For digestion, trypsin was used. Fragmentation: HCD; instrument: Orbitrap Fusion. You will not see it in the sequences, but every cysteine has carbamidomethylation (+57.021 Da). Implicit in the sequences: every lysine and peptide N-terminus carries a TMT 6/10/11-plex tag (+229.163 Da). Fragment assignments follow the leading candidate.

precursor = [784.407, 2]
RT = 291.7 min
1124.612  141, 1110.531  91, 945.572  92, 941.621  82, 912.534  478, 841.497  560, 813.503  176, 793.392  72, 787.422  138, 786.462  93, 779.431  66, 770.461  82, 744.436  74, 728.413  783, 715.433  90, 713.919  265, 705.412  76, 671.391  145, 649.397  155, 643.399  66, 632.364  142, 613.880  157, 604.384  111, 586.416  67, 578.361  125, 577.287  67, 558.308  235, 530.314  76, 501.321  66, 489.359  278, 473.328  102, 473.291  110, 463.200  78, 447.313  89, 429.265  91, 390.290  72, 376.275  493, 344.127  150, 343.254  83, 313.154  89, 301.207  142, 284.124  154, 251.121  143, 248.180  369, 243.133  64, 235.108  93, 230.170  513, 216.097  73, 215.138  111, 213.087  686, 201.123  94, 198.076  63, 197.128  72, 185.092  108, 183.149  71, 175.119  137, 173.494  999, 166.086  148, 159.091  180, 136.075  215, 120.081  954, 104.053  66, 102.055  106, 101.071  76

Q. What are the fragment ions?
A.
ion	m/z
immonium Q	101.071
immonium E	102.055
immonium M	104.053
immonium F	120.081
y1	166.086
cleaved tag	230.170
internal APD	284.124
b1	301.207
y2	313.154
internal PDM	344.127
b2	429.265
a3	530.314
b3	558.308
a4	643.399
b4	671.391
b5	728.413
a6	813.503
b6	841.497
b7	912.534
b9	1124.612

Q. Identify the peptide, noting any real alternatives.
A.
1. AQELGLAPDMFF (99%)

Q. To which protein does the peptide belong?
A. Alanine aminotransferase 1 (PPP1R16A, A0A287BMB4), residues 989 to 1000.

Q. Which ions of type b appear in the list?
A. b1, b2, b3, b4, b5, b6, b7 and b9.

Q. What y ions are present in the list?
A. y1 and y2.